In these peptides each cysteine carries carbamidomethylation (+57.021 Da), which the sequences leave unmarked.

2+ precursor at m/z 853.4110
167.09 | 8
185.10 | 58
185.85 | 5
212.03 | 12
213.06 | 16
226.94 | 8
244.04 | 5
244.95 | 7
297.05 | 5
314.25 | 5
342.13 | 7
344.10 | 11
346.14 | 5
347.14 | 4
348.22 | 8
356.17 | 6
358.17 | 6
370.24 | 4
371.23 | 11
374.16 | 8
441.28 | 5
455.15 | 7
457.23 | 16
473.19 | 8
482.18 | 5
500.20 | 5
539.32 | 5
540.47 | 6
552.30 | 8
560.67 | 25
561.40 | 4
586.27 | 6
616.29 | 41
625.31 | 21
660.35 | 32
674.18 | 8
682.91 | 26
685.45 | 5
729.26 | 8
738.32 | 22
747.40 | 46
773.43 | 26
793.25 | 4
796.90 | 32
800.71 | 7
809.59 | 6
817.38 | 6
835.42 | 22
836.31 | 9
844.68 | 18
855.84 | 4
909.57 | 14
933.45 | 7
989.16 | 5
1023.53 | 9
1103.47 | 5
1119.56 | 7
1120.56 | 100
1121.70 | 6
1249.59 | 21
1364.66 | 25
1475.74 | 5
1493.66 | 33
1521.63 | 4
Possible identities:
1) IVEDEPNK(+8)ICEADR(+10) 99%
Formula: C57[13C]12H114N14[15N]6O27S
Calculated monoisotopic mass: 1704.8108 Da
Cleavages seen: 12 of 13
From protein: Exportin-2 (CSE1L, P55060)
Location: 76-89
Species: Homo sapiens
Order not shown by the fragments: A12-D13
Ions assigned:
167.09: y1-H2O
185.10: y1
213.06: b2
314.25: a3
342.13: b3
371.23: y3
455.15: y7++
457.23: b4
482.18: y4-H2O
500.20: y4
560.67: y9++
586.27: b5
616.29: y10-H2O++
625.31: y10++
660.35: y5
682.91: y11++
738.32: y12-H2O++
747.40: y12++
773.43: y6
796.90: y13++
844.68: precursor-H2O++
909.57: y7
933.45: b8
1023.53: y8
1103.47: y9-NH3
1120.56: y9
1121.70: y9 isotope
1249.59: y10
1364.66: y11
1475.74: y12-H2O
1493.66: y12
1521.63: b13

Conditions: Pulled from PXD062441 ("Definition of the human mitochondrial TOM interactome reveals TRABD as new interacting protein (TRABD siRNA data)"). Species: Homo sapiens. Recorded for this sample: strain: HEK293 Flp-In T-REx; material: whole cell lysate; medium: SILAC DMEM high glucose with 10% dialyzed FBS; time: 72 h after siRNA transfection; silac mix: TRABD siRNA versus non-targeting siRNA. The protein sample was treated with trypsin for digestion. Note that the data were acquired on Orbitrap Ascend with HCD fragmentation. Fragment masses are of low resolution, good to about 0.5 m/z.